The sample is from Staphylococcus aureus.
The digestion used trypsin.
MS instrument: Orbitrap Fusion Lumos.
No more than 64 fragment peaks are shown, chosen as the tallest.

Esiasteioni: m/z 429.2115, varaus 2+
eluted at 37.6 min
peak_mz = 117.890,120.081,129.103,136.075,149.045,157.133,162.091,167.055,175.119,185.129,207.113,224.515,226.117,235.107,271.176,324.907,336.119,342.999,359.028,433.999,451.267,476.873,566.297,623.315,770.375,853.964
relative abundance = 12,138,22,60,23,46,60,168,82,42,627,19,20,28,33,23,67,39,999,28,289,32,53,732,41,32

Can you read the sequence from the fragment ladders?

The precursor ion at m/z 429.2115 carries charge 2+, so its neutral mass is 856.408 Da.

Stepping through the y ions from the C-terminus, beginning from water plus a proton (19.018):
y1 175.119: +156.101 = R
y3 451.267: +276.148 = a gap consistent with L/I + Y
y4 566.297: +115.030 = D
y5 623.315: +57.018 = G
y6 770.375: +147.060 = F
Remainder from the last y ion to MH+: 87.04 = S

That gives SFGD[276.148]R; these steps do not settle the rest.

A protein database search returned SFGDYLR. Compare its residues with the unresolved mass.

YL accounts for the 276.148 gap (calc. 276.147).
Its calculated mass is 856.408 Da, and the precursor gives 856.408.

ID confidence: 99%
Labelled peaks:
imm(F)	120.081
imm(Y)	136.075
y1	175.119
a2	207.113
b2	235.107
y2-NH3	271.176
int. GDY	336.119
y3	451.267
y4	566.297
y5	623.315
y6	770.375